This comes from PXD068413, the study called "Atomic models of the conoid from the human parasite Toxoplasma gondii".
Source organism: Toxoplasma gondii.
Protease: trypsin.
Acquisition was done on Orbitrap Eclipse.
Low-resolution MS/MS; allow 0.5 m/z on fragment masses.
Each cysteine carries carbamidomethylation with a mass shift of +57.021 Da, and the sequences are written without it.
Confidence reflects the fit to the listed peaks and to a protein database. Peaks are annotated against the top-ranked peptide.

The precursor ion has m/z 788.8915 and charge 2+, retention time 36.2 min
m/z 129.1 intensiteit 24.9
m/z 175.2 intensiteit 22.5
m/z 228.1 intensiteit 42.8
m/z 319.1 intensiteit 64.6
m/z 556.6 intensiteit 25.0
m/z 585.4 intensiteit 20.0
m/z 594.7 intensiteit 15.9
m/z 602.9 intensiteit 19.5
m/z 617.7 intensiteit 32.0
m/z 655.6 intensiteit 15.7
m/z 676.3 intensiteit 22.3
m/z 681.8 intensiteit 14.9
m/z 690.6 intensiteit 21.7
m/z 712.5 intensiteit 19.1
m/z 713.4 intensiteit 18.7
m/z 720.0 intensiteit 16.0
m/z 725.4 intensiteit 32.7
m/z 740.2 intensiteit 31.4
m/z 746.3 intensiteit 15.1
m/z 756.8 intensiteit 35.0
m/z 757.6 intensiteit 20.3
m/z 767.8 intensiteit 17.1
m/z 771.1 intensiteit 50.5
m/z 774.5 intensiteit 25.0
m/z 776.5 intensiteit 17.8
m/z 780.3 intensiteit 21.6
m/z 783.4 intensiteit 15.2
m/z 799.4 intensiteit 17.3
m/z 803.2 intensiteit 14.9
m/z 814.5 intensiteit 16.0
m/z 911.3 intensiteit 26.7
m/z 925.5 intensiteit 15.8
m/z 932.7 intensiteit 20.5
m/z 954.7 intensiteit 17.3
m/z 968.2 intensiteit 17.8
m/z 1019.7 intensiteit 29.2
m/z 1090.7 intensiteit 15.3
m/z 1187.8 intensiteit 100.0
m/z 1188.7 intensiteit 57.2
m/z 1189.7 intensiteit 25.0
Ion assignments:
175.2  y(1) +R
774.5  y(8)
932.7  y(10) +SA
1019.7  y(11) +S
1090.7  y(12) +A
1187.8  y(13) +P
594.7  y(13)++
319.1  b(3) +SCA
585.4  y(13)-H2O++
780.3  parent-H2O++
1188.7  y(13) M+1
Call: SCAAPASSASASIAAVR
Conf.: probable, 90%
Bonds covered: 7 of 16
Protein match: HECT-domain (Ubiquitin-transferase) domain-containing protein (TGME49_280660, S8GMU2)
Location: 15959-15975
Species: Toxoplasma gondii
Stretches of unproven order: S1-A3, S8-A9, S10-V16